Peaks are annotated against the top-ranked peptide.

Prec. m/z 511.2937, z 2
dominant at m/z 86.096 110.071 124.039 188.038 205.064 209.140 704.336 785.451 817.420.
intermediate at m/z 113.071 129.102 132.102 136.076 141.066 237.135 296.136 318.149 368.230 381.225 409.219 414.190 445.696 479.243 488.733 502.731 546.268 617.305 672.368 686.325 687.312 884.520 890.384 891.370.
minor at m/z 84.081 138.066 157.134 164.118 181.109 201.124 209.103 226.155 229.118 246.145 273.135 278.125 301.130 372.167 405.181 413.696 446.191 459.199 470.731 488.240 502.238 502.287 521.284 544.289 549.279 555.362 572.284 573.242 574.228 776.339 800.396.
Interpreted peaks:
- imm. L/I, 86.096
- imm. H, 110.071
- y1, 132.102
- a2, 209.140
- b2, 237.135
- y3-17, 368.230
- p-18^2+, 502.287
- y5, 555.362
- y7, 785.451
- y8, 884.520
Top hit: HVTEGIPRL, high, 99%
Modified residues: none
Calculated mass: 1020.5716 Da
Mass error: +1.2 ppm
Backbone bonds with an ion: 4 of 8
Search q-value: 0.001
Source protein: TRAF-type zinc finger domain-containing protein 1 (TRAFD1, O14545)
Taxon: Homo sapiens
Measured neutral mass: 1020.573 Da

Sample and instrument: Organism of origin: Homo sapiens. Conditions of this sample: run type: fraction series; strain: SK-N-MC expressing HLA-A*02:01; material: cells; health: Ewing sarcoma; treatment: interferon gamma; dose: 100 IU/mL; time: 24 h; extract: HLA class I peptides (bb7.2 immunoprecipitation); fraction: 9. Protease treatment was omitted before the peptides were measured. Instrument = Orbitrap Fusion; fragmentation = HCD.